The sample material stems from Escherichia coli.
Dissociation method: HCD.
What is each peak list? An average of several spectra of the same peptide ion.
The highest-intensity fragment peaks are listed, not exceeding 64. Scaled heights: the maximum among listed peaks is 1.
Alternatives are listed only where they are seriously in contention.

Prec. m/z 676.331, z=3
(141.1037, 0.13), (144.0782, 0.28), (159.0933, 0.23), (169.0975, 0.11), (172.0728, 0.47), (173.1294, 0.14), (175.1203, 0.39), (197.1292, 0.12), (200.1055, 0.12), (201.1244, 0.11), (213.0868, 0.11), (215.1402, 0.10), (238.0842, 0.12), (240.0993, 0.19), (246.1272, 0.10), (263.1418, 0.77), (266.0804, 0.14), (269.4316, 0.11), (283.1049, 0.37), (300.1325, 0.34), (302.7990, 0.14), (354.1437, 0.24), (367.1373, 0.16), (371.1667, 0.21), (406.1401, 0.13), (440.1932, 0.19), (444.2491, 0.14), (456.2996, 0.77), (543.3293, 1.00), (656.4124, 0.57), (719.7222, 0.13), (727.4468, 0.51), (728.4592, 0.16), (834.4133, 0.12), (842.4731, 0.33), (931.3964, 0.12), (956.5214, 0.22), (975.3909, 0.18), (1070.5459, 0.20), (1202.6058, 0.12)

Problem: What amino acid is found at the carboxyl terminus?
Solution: The residue is arginine (R).

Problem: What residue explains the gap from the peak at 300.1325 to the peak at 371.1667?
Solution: The observed gap, 71.0342, agrees with the residue mass of alanine (A), 71.0371.

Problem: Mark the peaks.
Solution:
175.1203: y1
456.2996: y4
543.3293: y5
656.4124: y6
727.4468: y7
842.4731: y8
956.5214: y9
172.0728: b1
300.1325: b2
371.1667: b3
283.1049: b2-NH3
354.1437: b3-NH3
440.1932: b4-H2O
144.0782: a1
141.1037: internal PA-CO
169.0975: internal PA
173.1294: internal SL-CO
200.1055: internal QA
201.1244: internal SL
728.4592: y7 13C

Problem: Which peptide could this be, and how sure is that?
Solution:
1. (carb)-QQASLEEQNNDALSPAIR (0.99)

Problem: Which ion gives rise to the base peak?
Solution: The ion y5 gives the peak at m/z 543.3293; it corresponds to the last 5 residues (SPAIR), charge 1+.

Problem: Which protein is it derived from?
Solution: Dihydrolipoyllysine-residue succinyltransferase component of 2-oxoglutarate dehydrogenase complex (sucB, P0AFG6), residues 102 to 119.

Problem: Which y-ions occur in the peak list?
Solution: y1, y4, y5, y6, y7, y8 and y9.